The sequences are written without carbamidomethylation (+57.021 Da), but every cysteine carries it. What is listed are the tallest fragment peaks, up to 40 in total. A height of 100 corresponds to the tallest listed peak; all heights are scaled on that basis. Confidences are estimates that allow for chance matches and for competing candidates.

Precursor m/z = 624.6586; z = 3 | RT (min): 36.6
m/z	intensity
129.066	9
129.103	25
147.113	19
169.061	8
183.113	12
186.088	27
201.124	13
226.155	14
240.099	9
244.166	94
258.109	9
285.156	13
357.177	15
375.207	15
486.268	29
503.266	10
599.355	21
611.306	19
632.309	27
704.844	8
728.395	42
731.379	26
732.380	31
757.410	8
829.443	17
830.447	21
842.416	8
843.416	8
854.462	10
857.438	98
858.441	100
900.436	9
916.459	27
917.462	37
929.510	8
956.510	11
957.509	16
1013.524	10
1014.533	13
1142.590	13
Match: LRTDLEEVGQVEQMPK
Match probability: 0.99
Not ruled out: -
Modified residues: none; Formula: C79H134N22O28S; Precursor mass error: +4.3 ppm; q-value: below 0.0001; Precursor neutral mass: 1870.954 Da
Fragment assignments: y1-H2O 129.10; y1 147.11; internal GQ 186.09; y2-H2O 226.16; internal EQ-H2O 240.10; y2 244.17; internal EQ 258.11; internal VGQ 285.16; internal QVE 357.18; y3 375.21; b4 486.27; y4 503.27; b5 599.36; y5 632.31; b6 728.40; y6 731.38; a7 829.44; y7-NH3 842.42; y7-NH3 13C 843.42; b7 857.44; b7 13C 858.44; y8 916.46; b8 956.51; b9 1013.52

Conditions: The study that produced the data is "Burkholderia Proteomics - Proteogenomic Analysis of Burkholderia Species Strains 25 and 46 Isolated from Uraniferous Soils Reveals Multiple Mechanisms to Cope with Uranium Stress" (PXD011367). The sample material stems from Burkholderia sp. H5.7(2011). Sample details: strain: SRS-46; genome: SAMN08567954; material: cells; treatment: uranyl nitrate; dose: 1000 µM uranium; time: 1 day; medium: 4 M medium with 0.04% yeast extract. Enzymatic digestion was performed using trypsin. Tandem mass spectra were obtained on Q Exactive.